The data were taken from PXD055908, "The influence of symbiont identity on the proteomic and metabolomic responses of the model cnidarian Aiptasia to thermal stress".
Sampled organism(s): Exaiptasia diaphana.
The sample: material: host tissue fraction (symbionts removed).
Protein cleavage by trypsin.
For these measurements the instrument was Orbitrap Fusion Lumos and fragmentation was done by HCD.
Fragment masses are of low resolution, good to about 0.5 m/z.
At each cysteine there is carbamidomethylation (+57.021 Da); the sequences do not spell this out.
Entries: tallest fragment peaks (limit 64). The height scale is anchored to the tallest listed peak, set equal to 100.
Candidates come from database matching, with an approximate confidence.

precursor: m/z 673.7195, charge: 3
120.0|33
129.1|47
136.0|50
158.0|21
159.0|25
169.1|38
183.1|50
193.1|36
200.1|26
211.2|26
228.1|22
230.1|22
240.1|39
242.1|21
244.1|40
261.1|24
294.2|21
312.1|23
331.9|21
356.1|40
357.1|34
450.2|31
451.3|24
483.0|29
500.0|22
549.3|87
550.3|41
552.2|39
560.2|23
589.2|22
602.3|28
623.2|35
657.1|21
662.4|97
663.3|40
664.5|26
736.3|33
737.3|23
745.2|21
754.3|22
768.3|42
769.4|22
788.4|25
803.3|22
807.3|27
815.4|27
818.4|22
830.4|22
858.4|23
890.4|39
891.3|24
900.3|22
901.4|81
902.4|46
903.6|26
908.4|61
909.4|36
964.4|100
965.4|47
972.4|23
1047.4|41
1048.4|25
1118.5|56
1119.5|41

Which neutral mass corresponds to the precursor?
Neutral mass: 2018.137 Da; formula: (m/z − 1.00728) × 3.

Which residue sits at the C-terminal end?
Lysine [K].

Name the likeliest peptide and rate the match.
HAIQVIPAAPITALAYQNK
Chance of being right: 0.99

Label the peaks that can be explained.
261.1 y2 | 552.2 y4 | 623.2 y5 | 312.1 y5++ | 736.3 y6 | 807.3 y7 | 908.4 y8 | 1118.5 y10 | 560.2 y10++ | 450.2 b4 | 549.3 b5 | 662.4 b6 | 331.9 b6++ | 830.4 b8 | 901.4 b9 | 500.0 b10++ | 129.1 y1-H2O | 294.2 a3 | 136.0 immonium Y | 550.3 b5 13C | 663.3 b6 13C | 902.4 b9 13C | 909.4 y8 13C | 1119.5 y10 13C

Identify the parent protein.
Lethal giant larvae (A0A913X5K3), residues 572 to 590; the same sequence is also encoded elsewhere (other genes: 1).

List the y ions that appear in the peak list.
y2, y4, y5, y6, y7, y8 and y10.

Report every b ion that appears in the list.
b4, b5, b6, b8, b9 and b10.